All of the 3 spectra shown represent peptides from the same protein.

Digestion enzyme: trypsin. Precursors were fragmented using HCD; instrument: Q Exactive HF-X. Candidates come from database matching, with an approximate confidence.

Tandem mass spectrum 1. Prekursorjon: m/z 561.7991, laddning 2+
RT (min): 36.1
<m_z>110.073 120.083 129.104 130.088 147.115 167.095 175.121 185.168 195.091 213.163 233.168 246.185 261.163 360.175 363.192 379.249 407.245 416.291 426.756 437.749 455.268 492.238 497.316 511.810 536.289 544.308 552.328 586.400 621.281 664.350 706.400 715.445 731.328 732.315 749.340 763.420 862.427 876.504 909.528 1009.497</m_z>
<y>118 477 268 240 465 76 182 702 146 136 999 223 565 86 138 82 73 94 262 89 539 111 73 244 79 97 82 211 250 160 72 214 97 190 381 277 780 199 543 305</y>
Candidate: IFIQEESEK - 90%
Explained peaks: 120.083 -> imm F | 129.104 -> y1-H2O | 130.088 -> y1-NH3 | 147.115 -> y1 | 233.168 -> a2 | 261.163 -> b2 | 363.192 -> y3 | 492.238 -> y4 | 621.281 -> y5 | 731.328 -> y6-H2O | 732.315 -> y6-NH3 | 749.340 -> y6 | 862.427 -> y7 | 1009.497 -> y8
Likely interfering peptide: VIGHEGIGIVK/2 at m/z 561.35, with 213.163 -> b2 | 246.185 -> y2 | 407.245 -> b4 | 416.291 -> y4 | 536.289 -> b5 | 586.400 -> y6 | 706.400 -> b7 | 715.445 -> y7 | 763.420 -> b8 | 876.504 -> b9 | 909.528 -> y9

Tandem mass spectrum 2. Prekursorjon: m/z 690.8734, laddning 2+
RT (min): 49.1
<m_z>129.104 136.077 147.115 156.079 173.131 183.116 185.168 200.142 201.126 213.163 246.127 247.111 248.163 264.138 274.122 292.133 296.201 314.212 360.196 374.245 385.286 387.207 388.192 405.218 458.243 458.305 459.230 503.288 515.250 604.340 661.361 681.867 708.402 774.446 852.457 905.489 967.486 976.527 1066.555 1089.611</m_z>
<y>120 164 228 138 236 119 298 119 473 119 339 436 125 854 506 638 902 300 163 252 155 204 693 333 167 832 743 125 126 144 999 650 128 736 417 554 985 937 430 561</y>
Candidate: QYIAMLGTENIK - 99%
Explained peaks: 129.104 -> y1-H2O | 136.077 -> imm Y | 147.115 -> y1 | 264.138 -> a2 | 274.122 -> b2-H2O | 292.133 -> b2 | 374.245 -> y3 | 387.207 -> b3-H2O | 388.192 -> b3-NH3 | 405.218 -> b3 | 458.243 -> b4-H2O | 459.230 -> b4-NH3 | 503.288 -> y4 | 604.340 -> y5 | 661.361 -> y6 | 681.867 -> prec-H2O^2 | 774.446 -> y7 | 905.489 -> y8 | 976.527 -> y9 | 1089.611 -> y10
Likely interfering peptide: LSLVDGSSYPLTK/2 at m/z 690.38, with 201.126 -> b2 | 248.163 -> y2 | 314.212 -> b3 | 458.305 -> y4 | 708.402 -> y6 | 852.457 -> y8 | 967.486 -> y9 | 1066.555 -> y10

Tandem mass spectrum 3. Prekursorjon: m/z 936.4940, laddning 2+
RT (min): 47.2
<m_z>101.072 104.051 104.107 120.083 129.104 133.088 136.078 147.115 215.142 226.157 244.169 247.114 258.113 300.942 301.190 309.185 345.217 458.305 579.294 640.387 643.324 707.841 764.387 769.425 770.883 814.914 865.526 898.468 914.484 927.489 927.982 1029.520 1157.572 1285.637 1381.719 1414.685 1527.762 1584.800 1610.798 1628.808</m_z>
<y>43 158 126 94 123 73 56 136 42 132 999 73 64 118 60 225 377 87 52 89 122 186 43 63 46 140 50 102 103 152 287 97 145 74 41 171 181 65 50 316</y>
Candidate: RLQLEEEMQQEITPK - 99%
Explained peaks: 101.072 -> imm Q | 104.051 -> imm M | 129.104 -> y1-H2O | 147.115 -> y1 | 215.142 -> int IT | 226.157 -> y2-H2O | 244.169 -> y2 | 258.113 -> int QE | 345.217 -> y3 | 458.305 -> y4 | 579.294 -> b9^2 | 640.387 -> b5 | 643.324 -> b10^2 | 707.841 -> b11^2 | 764.387 -> b12^2 | 769.425 -> b6 | 814.914 -> b13^2 | 898.468 -> b7 | 927.489 -> prec-H2O^2 | 927.982 -> prec-NH3^2 | 1029.520 -> b8 | 1157.572 -> b9 | 1285.637 -> b10 | 1414.685 -> b11 | 1527.762 -> b12 | 1584.800 -> y13-H2O | 1610.798 -> b13-H2O | 1628.808 -> b13

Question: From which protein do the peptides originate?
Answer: ATP-dependent protease ATPase subunit HslU (hslU, A0AAW8RD43, Carnobacterium divergens).

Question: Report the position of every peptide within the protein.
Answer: RLQLEEEMQQEITPK (40-54), IFIQEESEK (254-262), QYIAMLGTENIK (383-394).

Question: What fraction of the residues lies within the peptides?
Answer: 36 of 472 amino acid residues (8%).